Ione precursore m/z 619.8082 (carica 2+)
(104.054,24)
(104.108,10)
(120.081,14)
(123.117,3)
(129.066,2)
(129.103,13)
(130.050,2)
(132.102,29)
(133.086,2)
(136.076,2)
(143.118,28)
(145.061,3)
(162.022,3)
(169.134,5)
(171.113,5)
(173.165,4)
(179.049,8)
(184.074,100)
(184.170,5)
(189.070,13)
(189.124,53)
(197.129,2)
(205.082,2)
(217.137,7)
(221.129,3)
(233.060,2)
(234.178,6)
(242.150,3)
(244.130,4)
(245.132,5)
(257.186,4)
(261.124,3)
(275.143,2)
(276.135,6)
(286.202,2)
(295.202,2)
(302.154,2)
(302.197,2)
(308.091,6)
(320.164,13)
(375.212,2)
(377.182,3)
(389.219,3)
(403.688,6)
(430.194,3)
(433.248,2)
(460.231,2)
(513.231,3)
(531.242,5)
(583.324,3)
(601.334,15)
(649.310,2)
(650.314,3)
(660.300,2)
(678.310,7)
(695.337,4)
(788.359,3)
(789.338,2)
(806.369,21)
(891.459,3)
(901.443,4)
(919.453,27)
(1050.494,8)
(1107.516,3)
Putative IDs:
  KDGETFQLMGL (0.99)
Calculated monoisotopic mass: 1237.6013 Da | Error: +0.5 ppm | Explained intensity: 54% | Bond coverage: 8 of 10 | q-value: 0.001
Ion assignments: 132.102 -> y1, 189.124 -> y2, 320.164 -> y3, 433.248 -> y4, 244.130 -> b2, 430.194 -> b4, 531.242 -> b5, 678.310 -> b6, 806.369 -> b7, 403.688 -> b7 2+, 919.453 -> b8, 460.231 -> b8 2+, 1050.494 -> b9, 1107.516 -> b10, 171.113 -> y2-H2O, 302.154 -> y3-H2O, 513.231 -> b5-H2O, 660.300 -> b6-H2O, 788.359 -> b7-H2O, 789.338 -> b7-NH3, 901.443 -> b8-H2O, 650.314 -> a6, 891.459 -> a8, 189.070 -> int MG, 217.137 -> int LM-CO, 242.150 -> int QL, 245.132 -> int LM, 276.135 -> int FQ, 377.182 -> int TFQ, 389.219 -> int FQL, 104.054 -> M immonium, 120.081 -> F immonium

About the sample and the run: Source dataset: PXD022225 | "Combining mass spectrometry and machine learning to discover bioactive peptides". The sample derives from Mus musculus. Protease treatment was omitted before the peptides were measured. These are HCD spectra.